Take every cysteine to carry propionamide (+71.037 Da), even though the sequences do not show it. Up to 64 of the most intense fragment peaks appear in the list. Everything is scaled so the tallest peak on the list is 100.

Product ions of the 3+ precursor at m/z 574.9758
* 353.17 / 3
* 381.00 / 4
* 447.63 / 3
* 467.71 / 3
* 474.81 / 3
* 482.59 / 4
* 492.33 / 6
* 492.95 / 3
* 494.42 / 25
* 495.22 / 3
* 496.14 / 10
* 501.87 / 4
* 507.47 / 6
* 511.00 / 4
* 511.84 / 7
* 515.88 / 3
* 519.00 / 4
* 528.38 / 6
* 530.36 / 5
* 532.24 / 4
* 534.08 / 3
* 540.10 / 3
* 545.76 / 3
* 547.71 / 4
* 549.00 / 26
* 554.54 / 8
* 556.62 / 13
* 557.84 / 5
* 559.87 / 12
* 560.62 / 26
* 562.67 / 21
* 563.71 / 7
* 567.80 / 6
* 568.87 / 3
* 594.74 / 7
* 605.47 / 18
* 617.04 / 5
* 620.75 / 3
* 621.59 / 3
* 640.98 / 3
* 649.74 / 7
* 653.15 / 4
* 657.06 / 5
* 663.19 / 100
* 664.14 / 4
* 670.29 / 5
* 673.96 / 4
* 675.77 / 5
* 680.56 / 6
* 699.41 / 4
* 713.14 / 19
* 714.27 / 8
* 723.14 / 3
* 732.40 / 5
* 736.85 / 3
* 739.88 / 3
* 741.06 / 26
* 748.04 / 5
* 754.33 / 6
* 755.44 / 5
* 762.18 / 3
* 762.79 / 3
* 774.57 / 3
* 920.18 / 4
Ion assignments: y(11)(2+) at 663.19, y(9)(2+) at 549.00, y(13)(2+) at 741.06, y(13)(3+) at 494.42, y(10)(2+) at 605.47, b(5)-H2O at 496.14
Putative peptide: EIGVDILEIGHSERR
Estimated probability: 95%
Runners-up: none
Cleavages seen: 4 of 14
Protein: Triosephosphate isomerase (CPZ25_014530, A0A4P9CCL6)
Position in protein: 87-101
Neutral mass: 1721.906 Da
Order not shown by the fragments: E1-I2, G3-V4, L7-R15

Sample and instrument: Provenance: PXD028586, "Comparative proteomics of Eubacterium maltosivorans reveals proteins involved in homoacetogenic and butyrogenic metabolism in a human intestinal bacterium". Sample from Eubacterium maltosivorans. Recorded for this sample: material: cells; time: late exponential phase. Cleaved with trypsin. MS/MS on LTQ Orbitrap, fragmentation by CID. Fragment m/z values are accurate only to about 0.5.